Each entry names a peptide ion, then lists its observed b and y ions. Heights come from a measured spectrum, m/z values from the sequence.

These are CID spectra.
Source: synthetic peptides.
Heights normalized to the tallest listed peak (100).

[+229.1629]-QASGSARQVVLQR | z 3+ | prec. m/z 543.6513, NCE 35
175.119	15	y1+
303.178	5	y2+
358.229	15	b1+
416.262	19	y3+
429.266	11	b2+
444.248	52	b7++
449.783	3	y7++
485.301	19	y8++
508.278	20	b8++
515.330	33	y4+
516.298	16	b3+
528.817	6	y9++
557.812	43	b9++
573.319	11	b4+
600.844	8	y11++
607.346	100	b10++
614.398	26	y5+
636.363	46	y12++
660.351	17	b5+
663.888	91	b11++
727.917	71	b12++
731.389	12	b6+
742.457	31	y6+
1326.769	1	b11+

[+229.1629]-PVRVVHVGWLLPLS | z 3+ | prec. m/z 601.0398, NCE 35
316.187	22	y3+
429.271	3	y4+
459.298	2	b6++
508.832	3	b7++
537.343	1	b8++
582.393	3	b3+
630.382	3	b9++
686.924	16	b10++
743.466	100	b11++
848.535	4	b13++

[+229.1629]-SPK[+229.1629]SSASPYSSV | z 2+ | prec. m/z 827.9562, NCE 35
317.202	10	b1+
455.214	2	y4+
508.811	21	b6++
552.266	85	y5+
600.853	6	b8++
621.332	4	y10++
639.298	6	y6+
669.859	4	y11++
682.385	72	b9++
725.901	100	b10++
769.417	39	b11++
771.513	9	b3+
797.368	1	y8+
858.545	4	b4+
884.400	1	y9+
945.577	7	b5+
1016.614	22	b6+
1103.646	58	b7+
1241.657	1	y10+
1338.710	24	y11+
1363.762	3	b9+

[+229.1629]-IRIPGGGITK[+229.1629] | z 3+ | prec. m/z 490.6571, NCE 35
188.642	1	y1++
239.165	1	y2++
250.181	26	b2++
306.723	5	b3++
343.254	6	b1+
355.250	1	b4++
376.276	27	y1+
383.760	5	b5++
412.271	6	b6++
429.766	14	y7++
440.782	14	b7++
477.323	100	y2+
497.324	7	b8++
499.355	3	b2+
547.848	12	b9++
564.359	6	y9++
590.407	8	y3+
612.439	6	b3+
647.429	16	y4+
704.450	9	y5+
761.472	8	y6+
823.535	1	b6+
858.525	14	y7+
880.557	6	b7+
971.609	2	y8+
993.641	3	b8+
1094.688	2	b9+

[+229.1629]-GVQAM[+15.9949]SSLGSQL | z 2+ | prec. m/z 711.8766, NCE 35
260.160	8	y2+
287.192	2	b1+
347.193	5	y3+
386.260	34	b2+
404.214	23	y4+
514.319	24	b3+
517.298	26	y5+
585.356	13	b4+
604.330	10	y6+
691.362	25	y7+
732.391	37	b5+
819.423	26	b6+
838.398	9	y8+
906.455	51	b7+
909.435	12	y9+
1019.539	100	b8+
1037.493	8	y10+
1076.561	28	b9+
1136.562	1	y11+
1163.593	33	b10+

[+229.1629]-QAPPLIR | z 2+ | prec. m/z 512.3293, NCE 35
175.119	34	y1+
288.203	4	y2+
358.229	72	b1+
401.287	17	y3+
429.266	100	b2+
526.319	11	b3+
595.393	77	y5+
623.371	2	b4+
666.430	82	y6+
736.456	97	b5+
849.540	54	b6+

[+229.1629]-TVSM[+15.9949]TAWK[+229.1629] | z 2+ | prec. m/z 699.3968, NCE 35
331.218	73	b1+
367.724	2	y4++
376.276	98	y1+
430.286	80	b2+
517.318	48	b3+
534.292	5	y7++
562.355	100	y2+
633.392	86	y3+
664.354	25	b4+
734.440	64	y4+
765.401	30	b5+
836.439	57	b6+
881.475	23	y5+
968.507	61	y6+
1022.518	48	b7+
1067.576	45	y7+

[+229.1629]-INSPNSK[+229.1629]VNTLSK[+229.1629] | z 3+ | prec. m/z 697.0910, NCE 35
343.254	17	b1+
376.276	12	y1+
457.297	15	b2+
463.308	31	y2+
544.329	16	b3+
576.392	20	y3+
600.361	54	b7++
624.408	8	y7++
641.382	3	b4+
649.895	45	b8++
667.924	13	y8++
677.440	25	y4+
706.917	27	b9++
724.945	3	y9++
755.425	7	b5+
757.441	27	b10++
773.472	61	y10++
791.482	42	y5+
813.983	28	b11++
816.988	32	y11++
842.457	4	b6+
857.499	17	b12++
874.009	100	y12++
890.551	18	y6+
1199.715	1	b7+

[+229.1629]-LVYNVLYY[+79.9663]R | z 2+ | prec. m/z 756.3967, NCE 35
343.254	84	b1+
347.652	4	y4++
397.186	2	y5++
418.149	16	y2+
442.323	57	b2+
454.207	4	y6++
535.739	6	y7++
581.212	43	y3+
585.273	17	y8++
605.386	45	b3+
694.296	73	y4+
719.429	100	b4+
793.364	44	y5+
818.497	74	b5+
907.407	45	y6+
931.581	82	b6+
1070.471	97	y7+
1094.645	34	b7+
1169.539	76	y8+
1337.674	29	b8+

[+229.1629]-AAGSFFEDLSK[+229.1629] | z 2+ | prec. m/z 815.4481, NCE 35
301.207	15	b1+
372.244	13	b2+
376.276	18	y1+
429.266	9	b3+
463.308	22	y2+
516.298	17	b4+
576.392	97	y3+
663.366	27	b5+
691.419	28	y4+
820.461	5	y5+
939.477	23	b7+
967.530	25	y6+
1054.504	100	b8+
1114.598	15	y7+
1167.588	15	b9+
1201.630	9	y8+
1254.620	9	b10+
1258.652	20	y9+
1329.689	20	y10+

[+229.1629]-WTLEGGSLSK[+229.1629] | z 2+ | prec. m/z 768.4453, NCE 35
376.276	19	y1+
389.237	3	y6++
416.250	39	b1+
463.308	32	y2+
517.297	35	b2+
576.392	18	y3+
630.381	31	b3+
663.424	14	y4+
720.445	19	y5+
759.424	100	b4+
777.467	75	y6+
816.445	14	b5+
873.467	12	b6+
906.509	43	y7+
960.499	15	b7+
1019.593	35	y8+
1073.583	14	b8+
1120.641	64	y9+
1160.615	13	b9+

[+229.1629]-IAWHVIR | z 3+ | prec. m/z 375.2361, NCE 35
175.119	7	y1+
262.669	32	y4++
288.203	23	y2+
343.254	3	b1+
355.708	100	y5++
387.271	57	y3+
391.227	1	y6++
414.291	19	b2+
418.753	6	b5++
475.295	1	b6++
524.330	14	y4+
600.371	13	b3+
737.430	2	b4+

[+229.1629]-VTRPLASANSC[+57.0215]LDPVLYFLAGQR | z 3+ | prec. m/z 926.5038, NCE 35
329.239	1	b1+
360.199	2	y3+
431.236	3	y4+
434.284	1	b6++
477.800	1	b7++
513.319	2	b8++
544.320	5	y5+
570.340	5	b9++
582.332	2	y10++
586.387	3	b3+
613.856	2	b10++
639.846	2	y11++
683.440	1	b4+
691.389	9	y6+
693.872	10	b11++
696.388	1	y12++
750.414	9	b12++
776.403	1	y13++
796.524	3	b5+
807.927	100	b13++
819.919	1	y14++
854.452	15	y7+
867.561	6	b6+
876.941	5	y15++
905.988	21	b15++
912.459	7	y16++
954.593	2	b7+
955.975	1	y17++
962.530	2	b16++
967.536	13	y8+
1025.630	2	b8+
1044.062	7	b17++
1048.036	2	y19++
1066.604	3	y9+
1096.562	3	y20++
1139.673	3	b9+
1163.657	65	y10+
1174.138	3	b19++
1174.613	4	y21++
1209.656	5	b20++
1225.136	2	y22++
1226.705	3	b10+
1278.684	10	y11+
1302.196	4	b22++
1386.736	1	b11+
1391.768	3	y12+
1499.820	2	b12+
1551.799	1	y13+
1614.847	7	b13+

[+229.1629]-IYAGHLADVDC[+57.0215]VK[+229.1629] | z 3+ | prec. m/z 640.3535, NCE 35
343.254	3	b1+
375.704	3	y4++
376.276	50	y1+
386.221	67	b5++
425.239	1	y5++
442.763	33	b6++
475.344	18	y2+
478.282	42	b7++
506.318	3	b2+
518.271	3	y7++
535.795	100	b8++
574.813	6	y8++
577.355	4	b3+
585.329	51	b9++
635.375	19	y3+
642.843	2	b10++
722.858	31	b11++
750.402	56	y4+
771.435	24	b5+
772.392	40	b12++
788.903	2	y12++
849.470	18	y5+
884.519	3	b6+
955.556	1	b7+
964.497	22	y6+
1035.534	17	y7+
1148.618	2	y8+